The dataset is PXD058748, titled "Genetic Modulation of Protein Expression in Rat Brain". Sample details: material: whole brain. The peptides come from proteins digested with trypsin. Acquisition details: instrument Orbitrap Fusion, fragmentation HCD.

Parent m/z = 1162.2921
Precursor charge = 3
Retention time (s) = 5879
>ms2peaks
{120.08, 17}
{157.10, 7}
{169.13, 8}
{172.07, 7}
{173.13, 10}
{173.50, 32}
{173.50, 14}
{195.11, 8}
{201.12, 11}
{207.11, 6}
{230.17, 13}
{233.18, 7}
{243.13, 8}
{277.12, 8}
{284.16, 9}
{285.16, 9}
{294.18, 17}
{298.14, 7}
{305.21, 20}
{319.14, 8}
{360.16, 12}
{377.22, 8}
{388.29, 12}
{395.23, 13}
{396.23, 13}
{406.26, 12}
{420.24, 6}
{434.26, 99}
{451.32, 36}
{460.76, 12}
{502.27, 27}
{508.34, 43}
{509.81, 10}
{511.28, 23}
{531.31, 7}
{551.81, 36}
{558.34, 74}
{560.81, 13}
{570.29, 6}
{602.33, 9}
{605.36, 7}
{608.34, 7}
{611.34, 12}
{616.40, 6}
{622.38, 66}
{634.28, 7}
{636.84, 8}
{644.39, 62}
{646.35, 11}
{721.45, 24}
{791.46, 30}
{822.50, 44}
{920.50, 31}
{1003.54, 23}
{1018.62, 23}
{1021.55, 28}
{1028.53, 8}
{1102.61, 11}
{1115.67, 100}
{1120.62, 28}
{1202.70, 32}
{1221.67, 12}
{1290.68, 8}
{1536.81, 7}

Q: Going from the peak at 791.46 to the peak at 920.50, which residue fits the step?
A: The gap comes to 129.04. The residue that fits is glutamate (E), residue mass 129.04.

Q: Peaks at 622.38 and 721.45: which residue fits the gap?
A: The peaks are 99.07 apart, matching valine (V) with residue mass 99.07.

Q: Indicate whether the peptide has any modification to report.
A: Yes, a TMTpro tag on the N-terminus and a TMTpro tag on K27.

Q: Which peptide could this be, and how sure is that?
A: (tmtpro)-EPLFETVTSLDSFGNLEVSPPVTVNGK(tmtpro) 99%

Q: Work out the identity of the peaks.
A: y8 = 1115.67 | b1 = 434.26 | y8^2 = 558.34 | y3 = 622.38 | b3 = 644.39 | y5 = 822.50 | y2 = 508.34 | y1 = 451.32 | y9 = 1202.70 | b5 = 920.50 | b4 = 791.46 | b6 = 1021.55 | b7 = 1120.62 | y4 = 721.45 | b6-H2O = 1003.54 | y7 = 1018.62 | intact tag = 305.21 | internal PPV = 294.18 | imm F = 120.08 | internal PPVT = 395.23 | b8 = 1221.67 | a1 = 406.26 | b7-H2O = 1102.61 | internal TV = 201.12 | internal TV-CO = 173.13 | y7^2 = 509.81 | internal GNL = 285.16 | internal VSP = 284.16 | internal PP = 195.11 | internal FGN = 319.14 | internal FE = 277.12 | b9-H2O = 1290.68 | internal LE = 243.13 | b11 = 1536.81 | y3-NH3 = 605.36 | internal GN = 172.07 | b2 = 531.31 | internal PPVTVN = 608.34 | a3 = 616.40

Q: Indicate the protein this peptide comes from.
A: Protein-arginine deiminase type-2 (Padi2, P20717), residues 396 to 422.